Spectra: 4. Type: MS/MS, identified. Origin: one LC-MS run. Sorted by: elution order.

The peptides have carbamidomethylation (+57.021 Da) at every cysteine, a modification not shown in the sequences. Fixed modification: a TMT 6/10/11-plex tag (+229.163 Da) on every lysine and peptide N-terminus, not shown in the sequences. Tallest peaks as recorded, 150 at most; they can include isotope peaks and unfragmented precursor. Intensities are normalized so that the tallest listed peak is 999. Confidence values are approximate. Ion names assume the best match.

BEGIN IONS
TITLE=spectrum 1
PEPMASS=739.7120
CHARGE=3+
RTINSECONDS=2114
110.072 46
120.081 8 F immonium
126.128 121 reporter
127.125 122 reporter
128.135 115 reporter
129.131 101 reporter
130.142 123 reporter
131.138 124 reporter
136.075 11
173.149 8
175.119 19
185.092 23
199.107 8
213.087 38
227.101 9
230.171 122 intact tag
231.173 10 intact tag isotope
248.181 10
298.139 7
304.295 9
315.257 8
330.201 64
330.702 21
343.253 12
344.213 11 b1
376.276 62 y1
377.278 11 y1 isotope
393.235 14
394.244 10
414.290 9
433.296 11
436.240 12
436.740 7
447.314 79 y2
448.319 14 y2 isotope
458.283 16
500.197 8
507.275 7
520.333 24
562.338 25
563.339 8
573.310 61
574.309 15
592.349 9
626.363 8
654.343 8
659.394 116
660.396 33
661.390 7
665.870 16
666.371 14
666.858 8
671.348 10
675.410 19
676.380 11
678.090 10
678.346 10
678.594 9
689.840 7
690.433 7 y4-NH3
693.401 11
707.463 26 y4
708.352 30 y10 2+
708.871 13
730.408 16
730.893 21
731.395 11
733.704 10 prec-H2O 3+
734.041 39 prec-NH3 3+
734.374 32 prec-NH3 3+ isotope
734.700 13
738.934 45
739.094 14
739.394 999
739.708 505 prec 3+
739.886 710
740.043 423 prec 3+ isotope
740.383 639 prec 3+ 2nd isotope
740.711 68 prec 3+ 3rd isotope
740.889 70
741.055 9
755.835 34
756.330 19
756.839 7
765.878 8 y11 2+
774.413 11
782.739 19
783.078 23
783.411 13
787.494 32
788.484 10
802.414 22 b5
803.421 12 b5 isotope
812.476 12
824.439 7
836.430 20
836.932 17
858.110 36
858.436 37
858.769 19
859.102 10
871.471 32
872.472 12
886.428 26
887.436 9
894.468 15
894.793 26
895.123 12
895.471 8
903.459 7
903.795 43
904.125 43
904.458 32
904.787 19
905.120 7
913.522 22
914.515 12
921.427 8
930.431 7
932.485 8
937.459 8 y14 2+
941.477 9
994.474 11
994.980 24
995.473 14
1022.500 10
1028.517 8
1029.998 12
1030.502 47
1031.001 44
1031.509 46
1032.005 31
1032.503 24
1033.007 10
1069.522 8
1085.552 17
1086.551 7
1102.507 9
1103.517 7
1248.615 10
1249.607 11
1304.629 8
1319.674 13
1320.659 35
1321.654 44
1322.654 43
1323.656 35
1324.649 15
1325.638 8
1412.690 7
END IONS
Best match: NLTEDNSQNQDFIAK with a sodium ion in place of a proton (+21.982 Da); the site is not settled
Confidence: 0.90
Other possibilities: none
Neutral mass: 2216.114 Da

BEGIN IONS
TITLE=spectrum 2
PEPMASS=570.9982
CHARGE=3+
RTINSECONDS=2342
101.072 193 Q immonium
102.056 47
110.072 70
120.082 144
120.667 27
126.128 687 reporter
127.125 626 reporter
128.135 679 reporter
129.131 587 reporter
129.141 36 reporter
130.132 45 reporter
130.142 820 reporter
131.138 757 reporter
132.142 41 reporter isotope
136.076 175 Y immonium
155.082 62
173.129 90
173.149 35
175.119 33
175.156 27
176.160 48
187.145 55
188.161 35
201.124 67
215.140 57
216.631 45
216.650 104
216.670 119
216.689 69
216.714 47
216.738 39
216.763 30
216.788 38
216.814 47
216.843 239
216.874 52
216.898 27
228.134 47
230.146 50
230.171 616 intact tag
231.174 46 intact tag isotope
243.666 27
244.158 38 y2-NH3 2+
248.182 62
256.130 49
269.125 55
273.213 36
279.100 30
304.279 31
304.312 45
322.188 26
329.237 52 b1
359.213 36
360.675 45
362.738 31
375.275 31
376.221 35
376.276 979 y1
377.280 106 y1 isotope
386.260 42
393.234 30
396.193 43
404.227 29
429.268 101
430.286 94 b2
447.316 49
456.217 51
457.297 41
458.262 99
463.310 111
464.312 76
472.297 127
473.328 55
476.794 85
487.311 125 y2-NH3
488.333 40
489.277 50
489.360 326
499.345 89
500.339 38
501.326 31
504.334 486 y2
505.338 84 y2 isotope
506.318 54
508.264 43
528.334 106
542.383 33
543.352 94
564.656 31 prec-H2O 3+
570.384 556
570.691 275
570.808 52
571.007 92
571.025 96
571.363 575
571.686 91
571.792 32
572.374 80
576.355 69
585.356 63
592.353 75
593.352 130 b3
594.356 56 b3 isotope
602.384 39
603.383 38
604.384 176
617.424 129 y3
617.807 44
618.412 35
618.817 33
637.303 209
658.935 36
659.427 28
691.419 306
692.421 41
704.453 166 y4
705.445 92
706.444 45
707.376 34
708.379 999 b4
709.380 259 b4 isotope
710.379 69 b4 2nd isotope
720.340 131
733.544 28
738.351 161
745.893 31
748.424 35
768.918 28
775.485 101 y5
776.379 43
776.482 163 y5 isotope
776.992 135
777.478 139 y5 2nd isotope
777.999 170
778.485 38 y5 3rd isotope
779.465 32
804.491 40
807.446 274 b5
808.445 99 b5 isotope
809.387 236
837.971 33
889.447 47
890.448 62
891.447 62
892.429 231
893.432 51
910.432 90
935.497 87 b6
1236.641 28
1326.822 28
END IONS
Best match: VTYDVQASLQK via the M+1 peak
Confidence: 0.85
Other possibilities: none
Explained intensity: 53%
Neutral mass: 1709.973 Da (M+1 peak)

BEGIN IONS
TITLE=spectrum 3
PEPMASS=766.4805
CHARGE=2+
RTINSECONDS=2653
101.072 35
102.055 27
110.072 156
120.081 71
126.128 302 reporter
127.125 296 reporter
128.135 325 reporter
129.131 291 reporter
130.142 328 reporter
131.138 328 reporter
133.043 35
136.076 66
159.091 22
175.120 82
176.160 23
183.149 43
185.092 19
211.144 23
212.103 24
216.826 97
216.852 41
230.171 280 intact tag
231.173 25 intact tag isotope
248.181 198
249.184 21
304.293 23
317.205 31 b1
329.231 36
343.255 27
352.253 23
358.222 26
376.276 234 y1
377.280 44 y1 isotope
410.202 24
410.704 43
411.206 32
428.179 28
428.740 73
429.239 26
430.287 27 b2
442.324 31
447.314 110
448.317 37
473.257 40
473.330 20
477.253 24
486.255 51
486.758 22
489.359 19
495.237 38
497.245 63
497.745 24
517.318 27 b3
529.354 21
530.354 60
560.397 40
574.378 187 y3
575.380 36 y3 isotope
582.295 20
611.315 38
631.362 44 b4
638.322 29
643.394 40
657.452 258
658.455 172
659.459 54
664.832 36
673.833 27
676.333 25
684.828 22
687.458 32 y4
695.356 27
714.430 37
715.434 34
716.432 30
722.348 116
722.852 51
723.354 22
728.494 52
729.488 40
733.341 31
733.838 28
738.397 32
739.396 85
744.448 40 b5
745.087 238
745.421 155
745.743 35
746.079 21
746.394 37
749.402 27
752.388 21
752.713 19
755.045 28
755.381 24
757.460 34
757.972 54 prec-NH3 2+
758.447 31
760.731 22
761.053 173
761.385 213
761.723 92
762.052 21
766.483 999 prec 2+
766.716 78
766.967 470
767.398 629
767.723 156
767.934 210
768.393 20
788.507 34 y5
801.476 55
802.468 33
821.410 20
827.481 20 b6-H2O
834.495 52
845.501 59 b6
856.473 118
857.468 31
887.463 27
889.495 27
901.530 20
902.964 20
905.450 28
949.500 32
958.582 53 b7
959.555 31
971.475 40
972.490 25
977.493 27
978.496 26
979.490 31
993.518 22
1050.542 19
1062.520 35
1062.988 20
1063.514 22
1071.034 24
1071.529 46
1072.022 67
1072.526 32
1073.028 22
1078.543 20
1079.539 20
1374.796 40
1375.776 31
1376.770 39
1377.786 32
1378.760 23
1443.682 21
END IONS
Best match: SLSNLTLPTK
Confidence: 0.90
Other possibilities: none
Explained intensity: 36%
Neutral mass: 1530.946 Da

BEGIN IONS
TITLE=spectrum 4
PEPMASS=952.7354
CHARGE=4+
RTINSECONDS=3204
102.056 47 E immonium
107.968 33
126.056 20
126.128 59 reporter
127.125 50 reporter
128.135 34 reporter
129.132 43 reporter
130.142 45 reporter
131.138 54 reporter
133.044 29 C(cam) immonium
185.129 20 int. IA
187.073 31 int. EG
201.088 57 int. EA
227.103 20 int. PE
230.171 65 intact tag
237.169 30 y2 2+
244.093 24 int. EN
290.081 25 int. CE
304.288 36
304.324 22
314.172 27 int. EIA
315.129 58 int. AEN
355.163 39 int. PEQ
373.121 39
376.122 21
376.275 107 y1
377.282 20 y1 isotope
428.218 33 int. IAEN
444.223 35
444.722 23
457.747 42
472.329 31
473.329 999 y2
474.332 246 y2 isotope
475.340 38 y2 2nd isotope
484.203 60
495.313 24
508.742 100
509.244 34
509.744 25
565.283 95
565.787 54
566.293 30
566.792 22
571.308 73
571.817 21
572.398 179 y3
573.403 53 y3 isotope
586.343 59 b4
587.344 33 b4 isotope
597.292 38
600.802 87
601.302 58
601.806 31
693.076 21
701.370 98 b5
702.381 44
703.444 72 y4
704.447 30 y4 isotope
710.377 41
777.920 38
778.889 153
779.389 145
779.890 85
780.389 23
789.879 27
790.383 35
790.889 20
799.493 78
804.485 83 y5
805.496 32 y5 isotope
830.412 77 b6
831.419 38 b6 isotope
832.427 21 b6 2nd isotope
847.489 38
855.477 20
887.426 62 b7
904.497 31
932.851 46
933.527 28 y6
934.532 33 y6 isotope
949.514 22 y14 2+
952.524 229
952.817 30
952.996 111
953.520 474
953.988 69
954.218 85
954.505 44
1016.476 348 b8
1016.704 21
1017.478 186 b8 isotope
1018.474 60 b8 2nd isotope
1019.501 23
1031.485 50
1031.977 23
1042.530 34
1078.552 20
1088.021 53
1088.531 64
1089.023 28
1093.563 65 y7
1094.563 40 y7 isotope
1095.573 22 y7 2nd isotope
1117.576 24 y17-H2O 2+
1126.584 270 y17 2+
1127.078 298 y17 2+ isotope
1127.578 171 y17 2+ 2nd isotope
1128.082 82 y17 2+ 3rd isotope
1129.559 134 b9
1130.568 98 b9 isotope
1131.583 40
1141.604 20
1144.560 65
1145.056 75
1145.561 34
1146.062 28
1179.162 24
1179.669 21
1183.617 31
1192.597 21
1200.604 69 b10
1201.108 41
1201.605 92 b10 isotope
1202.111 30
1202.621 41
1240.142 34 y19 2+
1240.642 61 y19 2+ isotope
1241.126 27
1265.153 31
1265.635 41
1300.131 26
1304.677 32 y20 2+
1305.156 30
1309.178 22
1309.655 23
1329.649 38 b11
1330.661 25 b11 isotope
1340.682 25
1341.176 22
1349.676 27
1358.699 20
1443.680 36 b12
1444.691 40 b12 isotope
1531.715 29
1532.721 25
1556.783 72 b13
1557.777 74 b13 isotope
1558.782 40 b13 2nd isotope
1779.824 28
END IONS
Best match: GEAVDEGEIAENLPEQEILIQSVCETMVPK and a sodium ion in place of a proton (+21.982 Da), position not fixed by the fragments
Confidence: 0.90
Other possibilities: none
Neutral mass: 3806.912 Da

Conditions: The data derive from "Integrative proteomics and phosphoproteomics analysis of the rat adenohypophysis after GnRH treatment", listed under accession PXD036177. This one is from Rattus norvegicus. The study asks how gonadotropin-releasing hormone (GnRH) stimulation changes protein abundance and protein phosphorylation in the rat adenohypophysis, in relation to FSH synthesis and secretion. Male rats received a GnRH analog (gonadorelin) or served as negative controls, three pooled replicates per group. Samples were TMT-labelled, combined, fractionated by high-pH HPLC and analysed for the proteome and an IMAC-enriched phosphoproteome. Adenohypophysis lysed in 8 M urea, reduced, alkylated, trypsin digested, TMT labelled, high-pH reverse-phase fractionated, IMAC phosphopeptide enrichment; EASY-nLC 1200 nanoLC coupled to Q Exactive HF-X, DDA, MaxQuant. The sample: material: adenohypophysis; multiplexed conditions: negative control and GnRH (gonadorelin) treated. Digestion of the proteins employed trypsin. Peptides were fragmented with HCD.